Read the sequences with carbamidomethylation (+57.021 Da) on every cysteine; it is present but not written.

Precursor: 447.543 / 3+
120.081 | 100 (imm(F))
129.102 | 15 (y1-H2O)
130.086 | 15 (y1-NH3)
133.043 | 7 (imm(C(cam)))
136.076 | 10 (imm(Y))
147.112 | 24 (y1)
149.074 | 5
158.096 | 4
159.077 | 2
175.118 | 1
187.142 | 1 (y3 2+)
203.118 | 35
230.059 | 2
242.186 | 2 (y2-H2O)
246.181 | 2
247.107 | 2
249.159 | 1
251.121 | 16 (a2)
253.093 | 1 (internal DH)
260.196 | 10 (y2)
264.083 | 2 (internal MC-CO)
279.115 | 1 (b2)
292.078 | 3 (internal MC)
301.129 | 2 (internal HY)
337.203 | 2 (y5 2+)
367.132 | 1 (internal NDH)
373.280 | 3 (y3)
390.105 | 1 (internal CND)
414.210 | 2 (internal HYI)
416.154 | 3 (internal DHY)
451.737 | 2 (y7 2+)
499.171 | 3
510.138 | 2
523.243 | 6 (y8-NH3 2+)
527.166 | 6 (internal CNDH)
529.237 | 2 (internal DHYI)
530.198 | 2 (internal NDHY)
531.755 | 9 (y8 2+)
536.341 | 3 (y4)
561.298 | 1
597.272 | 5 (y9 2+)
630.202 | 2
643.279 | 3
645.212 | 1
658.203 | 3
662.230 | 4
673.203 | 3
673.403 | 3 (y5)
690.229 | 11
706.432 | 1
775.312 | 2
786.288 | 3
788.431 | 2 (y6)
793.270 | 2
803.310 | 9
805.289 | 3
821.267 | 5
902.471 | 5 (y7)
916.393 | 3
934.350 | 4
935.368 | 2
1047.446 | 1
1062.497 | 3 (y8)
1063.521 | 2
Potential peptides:
1. FMCNDHYILK - 0.99
Elemental formula: C60H89N15O16S2; Monoisotopic mass: 1339.6053 Da; Backbone bonds with an ion: 9 of 9; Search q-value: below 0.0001; Species: Homo sapiens; Precursor neutral mass: 1339.607 Da

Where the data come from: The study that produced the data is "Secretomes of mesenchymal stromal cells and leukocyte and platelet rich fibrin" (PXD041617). Species: Homo sapiens. Sample details: material: L-PRF conditioned medium; extract: conditioned medium, 3 kDa ultrafiltration. Enzyme: trypsin. Which instrument and fragmentation? LTQ Orbitrap Elite and HCD.